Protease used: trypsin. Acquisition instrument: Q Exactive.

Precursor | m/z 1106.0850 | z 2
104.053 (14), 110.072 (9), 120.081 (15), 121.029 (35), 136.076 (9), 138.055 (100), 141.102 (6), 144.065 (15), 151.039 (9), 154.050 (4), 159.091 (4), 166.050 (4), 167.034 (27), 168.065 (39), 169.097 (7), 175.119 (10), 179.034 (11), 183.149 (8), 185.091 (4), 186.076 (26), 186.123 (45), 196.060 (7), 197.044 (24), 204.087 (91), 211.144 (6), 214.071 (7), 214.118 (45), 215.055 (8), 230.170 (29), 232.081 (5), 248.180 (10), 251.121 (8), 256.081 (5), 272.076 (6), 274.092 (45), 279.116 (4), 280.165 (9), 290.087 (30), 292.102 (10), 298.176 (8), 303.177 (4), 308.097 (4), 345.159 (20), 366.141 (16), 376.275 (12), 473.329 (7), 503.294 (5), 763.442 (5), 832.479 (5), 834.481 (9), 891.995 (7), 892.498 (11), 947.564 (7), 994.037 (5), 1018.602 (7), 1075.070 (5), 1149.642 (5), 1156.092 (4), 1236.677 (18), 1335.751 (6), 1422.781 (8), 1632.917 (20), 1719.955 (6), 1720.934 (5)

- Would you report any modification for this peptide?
  None to report.

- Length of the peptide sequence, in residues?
  The peptide is 21 residues long.

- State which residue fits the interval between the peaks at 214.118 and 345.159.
  The spacing comes out at 131.041. That corresponds to methionine (M), residue mass 131.040.

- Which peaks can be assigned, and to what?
  y1 at 175.119; y3 at 303.177; y5 at 503.294; y7 at 763.442; y8 at 834.481; y9 at 947.564; y10 at 1018.602; y11 at 1149.642; y12 at 1236.677; y13 at 1335.751; y14 at 1422.781; y16 at 1632.917; y17 at 1719.955; b2 at 214.118; b3 at 345.159; a2 at 186.123; SPL-H2O internal at 280.165; SPL internal at 298.176; imm(M) at 104.053; imm(F) at 120.081

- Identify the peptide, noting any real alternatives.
  NVMFSPLSVSMALAFLSLGAR - near certain, 99%

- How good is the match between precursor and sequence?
  We calculate m/z 1106.0869, so the error is -1.7 ppm.

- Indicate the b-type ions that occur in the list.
  b2 and b3.

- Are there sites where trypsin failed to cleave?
  No missed sites.

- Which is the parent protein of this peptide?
  Serpin A3-3 (SERPINA3-3, Q3ZEJ6), residues 66 to 86 (other genes whose proteins hold it: 2).